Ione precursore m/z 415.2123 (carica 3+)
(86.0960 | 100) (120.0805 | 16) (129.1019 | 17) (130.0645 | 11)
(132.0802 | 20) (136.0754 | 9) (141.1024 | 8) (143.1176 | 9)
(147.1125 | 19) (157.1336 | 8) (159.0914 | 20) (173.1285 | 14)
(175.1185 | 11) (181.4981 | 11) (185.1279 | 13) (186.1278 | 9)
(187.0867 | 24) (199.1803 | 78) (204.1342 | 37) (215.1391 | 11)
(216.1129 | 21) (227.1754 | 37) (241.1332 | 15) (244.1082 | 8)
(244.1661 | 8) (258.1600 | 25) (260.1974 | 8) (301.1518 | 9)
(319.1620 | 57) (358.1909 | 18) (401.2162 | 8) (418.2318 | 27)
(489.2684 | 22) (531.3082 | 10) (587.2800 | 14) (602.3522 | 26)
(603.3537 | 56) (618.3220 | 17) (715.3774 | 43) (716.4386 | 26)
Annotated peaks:
129.1019 → y1-H2O
147.1125 → y1
159.0914 → immonium W
216.1129 → a2
244.1082 → b2
301.1518 → y5-NH3++
358.1909 → y6++
401.2162 → y3-NH3
618.3220 → y5
715.3774 → y6
Best candidate: GWWVPAEDRK - 90%
Modified residues: none | Calculated monoisotopic mass: 1242.6146 Da | Share of listed intensity explained: 20% | Backbone bonds with an ion: 4 of 9 | Protein: Uncharacterized protein (TGME49_256840, S8F3I2) | Taxon: Toxoplasma gondii | Neutral mass: 1242.615 Da | Residues the ladder does not order: G1-W2, W3-V4, A6-R9

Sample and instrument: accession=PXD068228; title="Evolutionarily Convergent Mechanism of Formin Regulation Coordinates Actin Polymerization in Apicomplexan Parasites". Sample organism: Toxoplasma gondii ME49. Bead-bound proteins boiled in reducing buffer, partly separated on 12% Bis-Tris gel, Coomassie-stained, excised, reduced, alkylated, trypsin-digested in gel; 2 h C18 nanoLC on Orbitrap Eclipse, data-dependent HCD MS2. Recorded for this sample: strain: ME49; extract: in-gel tryptic digest. Proteins were digested with trypsin. Measured on Orbitrap Eclipse.